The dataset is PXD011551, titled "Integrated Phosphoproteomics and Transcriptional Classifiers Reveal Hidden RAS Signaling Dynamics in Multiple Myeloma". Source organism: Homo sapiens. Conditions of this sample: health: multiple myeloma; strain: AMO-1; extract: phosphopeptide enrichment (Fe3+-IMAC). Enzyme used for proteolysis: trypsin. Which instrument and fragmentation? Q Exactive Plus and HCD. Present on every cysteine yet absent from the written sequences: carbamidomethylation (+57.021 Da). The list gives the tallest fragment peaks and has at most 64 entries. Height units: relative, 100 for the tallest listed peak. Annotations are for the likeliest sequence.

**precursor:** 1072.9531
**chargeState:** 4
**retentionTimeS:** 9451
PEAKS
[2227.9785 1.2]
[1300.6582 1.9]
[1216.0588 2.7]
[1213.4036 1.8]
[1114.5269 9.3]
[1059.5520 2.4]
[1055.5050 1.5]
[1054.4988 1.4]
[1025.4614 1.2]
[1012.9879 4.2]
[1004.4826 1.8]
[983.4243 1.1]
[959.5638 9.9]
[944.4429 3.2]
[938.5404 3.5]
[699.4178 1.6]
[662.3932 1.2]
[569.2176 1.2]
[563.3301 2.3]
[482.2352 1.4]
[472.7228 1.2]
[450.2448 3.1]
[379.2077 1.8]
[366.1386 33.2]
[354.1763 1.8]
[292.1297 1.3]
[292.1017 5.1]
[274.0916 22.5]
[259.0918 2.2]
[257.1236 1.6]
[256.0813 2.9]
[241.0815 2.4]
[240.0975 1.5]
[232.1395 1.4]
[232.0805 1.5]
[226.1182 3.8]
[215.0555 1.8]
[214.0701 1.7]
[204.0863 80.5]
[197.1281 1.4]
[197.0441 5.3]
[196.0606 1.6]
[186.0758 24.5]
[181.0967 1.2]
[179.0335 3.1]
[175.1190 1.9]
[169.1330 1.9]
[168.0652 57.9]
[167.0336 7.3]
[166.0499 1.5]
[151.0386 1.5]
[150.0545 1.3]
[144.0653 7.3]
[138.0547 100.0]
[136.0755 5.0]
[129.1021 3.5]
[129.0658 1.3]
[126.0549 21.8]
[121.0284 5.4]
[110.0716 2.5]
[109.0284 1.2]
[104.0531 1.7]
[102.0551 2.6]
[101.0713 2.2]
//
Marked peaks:
y1 +R	175.1190
y2 +G	232.1395
y3 +F	379.2077
y4 +A	450.2448
y5 +I	563.3301
y6 +V	662.3932
y9 +PSL	959.5638
oxonium HexNAc fragment	138.0547
oxonium HexNAc fragment	144.0653
oxonium HexNAc-2H2O	168.0652
oxonium HexNAc-H2O	186.0758
oxonium HexNAc	204.0863
oxonium HexHexNAc	366.1386
Y0++	1012.9879
Y1++	1114.5269
Y2++	1216.0588
imm. E	102.0551
Shortlist:
* SSCGKENTSDPSLVIAFGR plus an N-glycan near 2264 Da; its composition is open | fairly high
Observed mass: 4287.783 Da